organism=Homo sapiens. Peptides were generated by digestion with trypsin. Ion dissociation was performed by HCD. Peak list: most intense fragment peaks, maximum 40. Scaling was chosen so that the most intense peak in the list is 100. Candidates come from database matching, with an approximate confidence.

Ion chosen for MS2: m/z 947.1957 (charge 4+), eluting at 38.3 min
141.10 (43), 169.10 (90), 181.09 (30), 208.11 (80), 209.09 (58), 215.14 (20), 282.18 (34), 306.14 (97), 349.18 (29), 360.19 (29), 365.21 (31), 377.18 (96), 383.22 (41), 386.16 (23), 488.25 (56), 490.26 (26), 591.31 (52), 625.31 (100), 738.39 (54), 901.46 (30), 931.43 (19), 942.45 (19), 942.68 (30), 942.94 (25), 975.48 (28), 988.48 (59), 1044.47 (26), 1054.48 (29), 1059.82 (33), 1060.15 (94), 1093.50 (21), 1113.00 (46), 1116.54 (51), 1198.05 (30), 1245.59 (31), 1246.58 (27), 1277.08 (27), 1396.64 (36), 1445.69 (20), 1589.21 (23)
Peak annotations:
| m/z | ion |
|---|---|
| 360.19 | y3 +NAR |
| 488.25 | y4 +Q |
| 625.31 | y5 +H |
| 738.39 | y6 +L |
| 901.46 | y7 +Y |
| 988.48 | y8 +S |
| 1116.54 | y9 +Q |
| 1245.59 | y10 +E |
| 1445.69 | y12 +SL |
| 1044.47 | y18 2+ |
| 1113.00 | y19 2+ +H |
| 1198.05 | y21 2+ +GL |
| 1277.08 | y23 2+ +SA |
| 1396.64 | y26 2+ +PAA |
| 931.43 | y26 3+ |
| 1589.21 | y30 2+ |
| 1059.82 | y30 3+ |
| 1093.50 | y31 3+ +T |
| 208.11 | b2-H2O |
| 209.09 | b2-NH3 |
| 306.14 | b3-NH3 |
| 377.18 | b4-NH3 |
| 490.26 | b5-NH3 |
| 591.31 | b6-NH3 |
| 975.48 | b10-H2O |
| 942.45 | p-H2O 4+ |
| 942.68 | p-NH3 4+ |
| 141.10 | internal PA-CO |
| 169.10 | internal PA |
| 215.14 | internal LT |
| 282.18 | internal PAL |
| 383.22 | internal PALT |
| 386.16 | internal PSSN |
| 1060.15 | y30 3+ isotope |
Potential peptides:
  QPPALTPSSNPAASAGLHSSMSSYSLEQSYLHQNAR selected as M+1 60%
  Q(deam)PPALTPSSNPAASAGLHSSMSSYSLEQSYLHQNAR 20%
  QPPALTPSSN(deam)PAASAGLHSSMSSYSLEQSYLHQNAR 5%
Source protein: Forkhead box protein F2 (FOXF2, Q12947)
Organism: Homo sapiens
Precursor neutral mass: 3784.754 Da (M+1 peak)